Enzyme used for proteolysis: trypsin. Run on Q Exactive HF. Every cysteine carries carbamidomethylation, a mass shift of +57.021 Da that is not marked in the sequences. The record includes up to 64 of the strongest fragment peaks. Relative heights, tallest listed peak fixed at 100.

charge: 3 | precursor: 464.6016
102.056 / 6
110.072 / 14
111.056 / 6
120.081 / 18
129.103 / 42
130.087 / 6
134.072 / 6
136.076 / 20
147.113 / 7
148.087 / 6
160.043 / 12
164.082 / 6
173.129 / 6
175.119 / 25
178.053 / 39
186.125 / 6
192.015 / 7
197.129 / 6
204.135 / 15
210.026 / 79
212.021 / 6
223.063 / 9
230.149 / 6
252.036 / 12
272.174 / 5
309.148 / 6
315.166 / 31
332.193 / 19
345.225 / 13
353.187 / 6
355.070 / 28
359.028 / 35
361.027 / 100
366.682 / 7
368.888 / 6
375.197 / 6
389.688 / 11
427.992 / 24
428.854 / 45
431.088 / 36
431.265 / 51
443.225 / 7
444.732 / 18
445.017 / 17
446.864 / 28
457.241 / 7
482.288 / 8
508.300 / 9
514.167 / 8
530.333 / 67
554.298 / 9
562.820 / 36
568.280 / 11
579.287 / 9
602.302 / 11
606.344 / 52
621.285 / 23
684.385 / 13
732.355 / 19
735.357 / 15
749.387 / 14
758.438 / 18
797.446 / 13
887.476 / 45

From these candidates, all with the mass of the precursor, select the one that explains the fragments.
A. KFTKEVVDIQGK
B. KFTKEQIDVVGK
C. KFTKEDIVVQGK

Answer: C (KFTKEDIVVQGK). For the b and y ions, the match counts are 6 for A, 5 for B and 10 for C.

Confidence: confident, 99%
Peak identities:
- 530.333: y5
- 431.265: y4
- 887.476: y8
- 129.103: y1-H2O
- 315.166: y3-NH3
- 732.355: b6-NH3
- 332.193: y3
- 120.081: immonium F
- 758.438: y7
- 204.135: y2
- 749.387: b6
- 508.300: y9++
- 147.113: y1
- 366.682: b6-NH3++
- 186.125: y2-H2O
- 130.087: y1-NH3
- 102.056: immonium E
- 375.197: b6++